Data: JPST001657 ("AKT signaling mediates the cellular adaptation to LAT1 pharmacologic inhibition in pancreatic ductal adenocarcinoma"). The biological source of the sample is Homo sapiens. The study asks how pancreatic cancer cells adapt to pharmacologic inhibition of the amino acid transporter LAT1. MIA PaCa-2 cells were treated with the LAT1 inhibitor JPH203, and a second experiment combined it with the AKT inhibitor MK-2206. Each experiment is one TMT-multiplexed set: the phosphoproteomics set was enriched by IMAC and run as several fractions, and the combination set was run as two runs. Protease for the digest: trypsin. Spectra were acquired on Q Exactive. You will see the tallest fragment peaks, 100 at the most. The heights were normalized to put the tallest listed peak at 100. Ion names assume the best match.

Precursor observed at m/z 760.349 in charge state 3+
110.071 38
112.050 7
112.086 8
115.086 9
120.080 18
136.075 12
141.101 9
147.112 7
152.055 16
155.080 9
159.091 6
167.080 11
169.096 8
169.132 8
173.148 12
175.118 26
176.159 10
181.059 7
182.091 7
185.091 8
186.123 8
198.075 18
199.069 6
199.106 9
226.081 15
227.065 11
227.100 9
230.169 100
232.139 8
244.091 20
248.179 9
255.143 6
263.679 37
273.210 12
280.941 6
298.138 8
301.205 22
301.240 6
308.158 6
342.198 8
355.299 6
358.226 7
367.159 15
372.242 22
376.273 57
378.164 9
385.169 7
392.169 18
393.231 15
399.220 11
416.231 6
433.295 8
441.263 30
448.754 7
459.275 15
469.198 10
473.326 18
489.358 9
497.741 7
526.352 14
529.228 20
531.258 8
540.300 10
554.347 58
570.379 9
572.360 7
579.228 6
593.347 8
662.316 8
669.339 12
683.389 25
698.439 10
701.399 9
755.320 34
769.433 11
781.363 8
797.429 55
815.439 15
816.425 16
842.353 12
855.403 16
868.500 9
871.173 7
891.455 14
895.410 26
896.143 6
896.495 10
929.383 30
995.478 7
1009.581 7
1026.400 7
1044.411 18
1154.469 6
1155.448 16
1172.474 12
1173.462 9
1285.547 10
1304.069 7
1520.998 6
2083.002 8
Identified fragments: 175.118 [y1 +R] | 232.139 [y2 +G] | 392.169 [y3 +C[Carbamidomethyl]] | 529.228 [y4 +H] | 755.320 [y6 +PE] | 378.164 [y6++] | 842.353 [y7 +S] | 929.383 [y8 +S] | 1044.411 [y9 +D] | 1172.474 [y10 +Q] | 1285.547 [y11 +L] | 301.205 [b1 +[TMT6plex]-A] | 372.242 [b2 +A] | 781.363 [b5 +S[Phospho]IE] | 895.410 [b6 +N] | 1026.400 [y9-H2O] | 1155.448 [y10-NH3] | 441.263 [b3-H3PO4] | 554.347 [b4-H3PO4] | 683.389 [b5-H3PO4] | 797.429 [b6-H3PO4] | 896.495 [b7-H3PO4] | 1009.581 [b8-H3PO4] | 273.210 [a1] | 110.071 [imm. H] | 112.086 [imm. R-NH3] | 230.169 [whole tag]
What it could be:
- [TMT6plex]-AAS[Phospho]IENVLQDSSPEHC[Carbamidomethyl]GR (99%)
PTMs: a TMT 6/10/11-plex tag on the N-terminus, phosphorylation on S3 and carbamidomethylation on C16 | Chemical formula: C87[13C]4H149N27[15N]O36PS | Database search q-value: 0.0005 | Measured neutral mass: 2278.025 Da | Order not shown by the fragments: S3-E5, P13-E14